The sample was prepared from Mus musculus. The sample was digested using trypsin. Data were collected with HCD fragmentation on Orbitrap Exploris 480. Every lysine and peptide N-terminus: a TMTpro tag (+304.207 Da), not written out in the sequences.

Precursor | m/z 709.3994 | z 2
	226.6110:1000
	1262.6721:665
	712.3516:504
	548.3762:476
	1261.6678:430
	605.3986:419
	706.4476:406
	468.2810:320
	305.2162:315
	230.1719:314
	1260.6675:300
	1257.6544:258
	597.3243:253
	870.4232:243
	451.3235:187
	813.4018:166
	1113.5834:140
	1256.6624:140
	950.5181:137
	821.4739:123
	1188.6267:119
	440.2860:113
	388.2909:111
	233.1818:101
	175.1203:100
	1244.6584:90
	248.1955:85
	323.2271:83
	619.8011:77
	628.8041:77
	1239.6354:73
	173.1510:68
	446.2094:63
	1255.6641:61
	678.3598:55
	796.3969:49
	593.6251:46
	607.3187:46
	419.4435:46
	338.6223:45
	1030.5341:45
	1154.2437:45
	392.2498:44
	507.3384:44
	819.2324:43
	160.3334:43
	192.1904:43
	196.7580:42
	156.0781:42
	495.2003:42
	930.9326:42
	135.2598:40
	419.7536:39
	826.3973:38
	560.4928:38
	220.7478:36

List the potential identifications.
YEDTGPK
Confidence: confident, 99%

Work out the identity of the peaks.
intact tag = 305.2162 | a1 = 440.2860 | y1 = 451.3235 | b1 = 468.2810 | y2 = 548.3762 | b2 = 597.3243 | y3 = 605.3986 | y4 = 706.4476 | b3 = 712.3516 | b4 = 813.4018 | y5 = 821.4739 | b5 = 870.4232 | y6 = 950.5181